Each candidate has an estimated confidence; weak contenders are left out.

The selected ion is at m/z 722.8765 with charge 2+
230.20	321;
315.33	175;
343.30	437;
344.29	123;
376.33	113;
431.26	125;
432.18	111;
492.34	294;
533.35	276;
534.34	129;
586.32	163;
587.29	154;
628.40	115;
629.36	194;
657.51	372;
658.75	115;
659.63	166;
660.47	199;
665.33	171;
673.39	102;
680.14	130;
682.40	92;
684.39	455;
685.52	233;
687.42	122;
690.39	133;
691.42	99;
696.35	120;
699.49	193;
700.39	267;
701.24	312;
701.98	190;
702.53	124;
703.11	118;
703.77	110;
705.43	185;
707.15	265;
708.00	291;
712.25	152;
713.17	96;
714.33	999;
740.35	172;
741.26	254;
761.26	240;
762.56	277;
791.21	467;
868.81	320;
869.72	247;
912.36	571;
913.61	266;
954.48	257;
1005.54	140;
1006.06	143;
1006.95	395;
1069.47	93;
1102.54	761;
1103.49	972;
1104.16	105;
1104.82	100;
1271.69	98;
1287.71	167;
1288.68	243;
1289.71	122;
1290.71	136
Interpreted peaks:
315.33: a_1
343.30: b_1
533.35: y_5
534.34: y_5 M+1
684.39: b_4
685.52: b_4 M+1
714.33: p-H2O^2
761.26: y_7
912.36: b_6
1005.54: y_9
1102.54: y_10
Best match: [+229.1629]-IPEDLDETAGR (90%)
PTMs: a TMT 6/10/11-plex tag on the N-terminus | Chemical formula: C58[13C]4H102N15[15N]O23 | Mass error: -1.6 ppm | Backbone bonds with an ion: 4 of 10 | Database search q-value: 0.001 | Protein match: MORC family CW-type zinc finger protein 3 (Morc3, F7BJB9) | Location: 221-231 | Species: Mus musculus | Neutral mass: 1443.738 Da | Residues whose order the peaks leave open: E3-D4, L5-D6, E7-R11

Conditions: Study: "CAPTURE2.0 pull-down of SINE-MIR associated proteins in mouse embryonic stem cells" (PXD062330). Sample from Mus musculus. The sample: strain: embryonic stem cells; material: cells; extract: CAPTURE2.0 biotin pull-down (biotinylated dCas9 with MIR-targeting sgRNAs). Proteolysis was carried out with trypsin. Acquired on Orbitrap Eclipse with CID. Low-resolution MS/MS; allow 0.5 m/z on fragment masses.